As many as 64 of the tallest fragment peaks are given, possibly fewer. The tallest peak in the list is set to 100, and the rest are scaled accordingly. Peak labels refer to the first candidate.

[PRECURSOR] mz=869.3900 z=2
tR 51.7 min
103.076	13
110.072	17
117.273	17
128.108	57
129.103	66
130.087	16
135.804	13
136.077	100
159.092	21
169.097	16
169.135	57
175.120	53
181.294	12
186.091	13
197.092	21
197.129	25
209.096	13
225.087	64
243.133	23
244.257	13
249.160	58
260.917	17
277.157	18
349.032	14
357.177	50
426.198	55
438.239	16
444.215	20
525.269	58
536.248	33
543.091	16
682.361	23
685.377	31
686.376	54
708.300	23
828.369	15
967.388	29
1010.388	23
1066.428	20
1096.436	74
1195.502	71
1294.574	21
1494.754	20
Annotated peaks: 175.12 is y1 +R, 536.25 is y4 +EMT, 708.30 is y6 +GD, 967.39 is y8 +MQ, 1096.44 is y9 +E, 1195.50 is y10 +V, 1294.57 is y11 +V, 243.13 is b2 +(ac)-IS, 357.18 is b4 +GG, 444.22 is b5 +S, 426.20 is b5-H2O, 525.27 is b6-H2O, 128.11 is a1
Top candidate: (ac)-ISGGSVVEMQGDEMTR - 0.90
Theoretical neutral mass: 1736.7709 Da | Error: -3.2 ppm | Explained intensity: 41%

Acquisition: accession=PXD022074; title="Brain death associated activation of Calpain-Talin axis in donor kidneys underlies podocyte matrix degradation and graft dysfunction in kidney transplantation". This one is from Homo sapiens. Protein digestion was performed with trypsin. Instrument | Q Exactive HF.